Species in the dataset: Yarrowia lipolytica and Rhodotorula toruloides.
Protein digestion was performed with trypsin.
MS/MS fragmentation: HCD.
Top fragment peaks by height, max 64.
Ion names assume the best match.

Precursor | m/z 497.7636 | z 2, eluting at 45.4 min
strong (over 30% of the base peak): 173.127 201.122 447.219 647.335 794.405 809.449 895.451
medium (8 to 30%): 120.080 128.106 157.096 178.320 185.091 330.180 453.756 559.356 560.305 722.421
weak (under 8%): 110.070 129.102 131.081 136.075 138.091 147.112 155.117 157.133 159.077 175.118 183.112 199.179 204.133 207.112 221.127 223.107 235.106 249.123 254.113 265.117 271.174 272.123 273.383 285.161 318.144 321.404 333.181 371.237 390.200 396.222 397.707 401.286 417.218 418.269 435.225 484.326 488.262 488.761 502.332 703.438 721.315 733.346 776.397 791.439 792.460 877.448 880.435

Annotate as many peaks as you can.
120.08 [imm(F)], 129.10 [y1-H2O], 147.11 [y1], 173.13 [a2], 183.11 [b2-H2O], 201.12 [b2], 204.13 [y2], 207.11 [internal-FS-CO], 221.13 [internal-TF-CO], 235.11 [internal-FS], 249.12 [internal-TF], 330.18 [b3-H2O], 333.18 [y3], 390.20 [y4], 397.71 [y8^2+], 417.22 [b4-H2O], 435.23 [b4], 447.22 [y5], 488.76 [prec-H2O^2+], 560.31 [y6], 647.34 [y7], 776.40 [y8-H2O], 794.41 [y8], 877.45 [y9-H2O], 895.45 [y9]

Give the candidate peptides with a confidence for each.
1. VTFSIGGEGK [confident]
Probably mixed in: SPSYGTLLR (2+), giving 175.12 [y1], 185.09 [b2], 272.12 [b3], 401.29 [y3], 502.33 [y4], 559.36 [y5], 722.42 [y6], 809.45 [y7]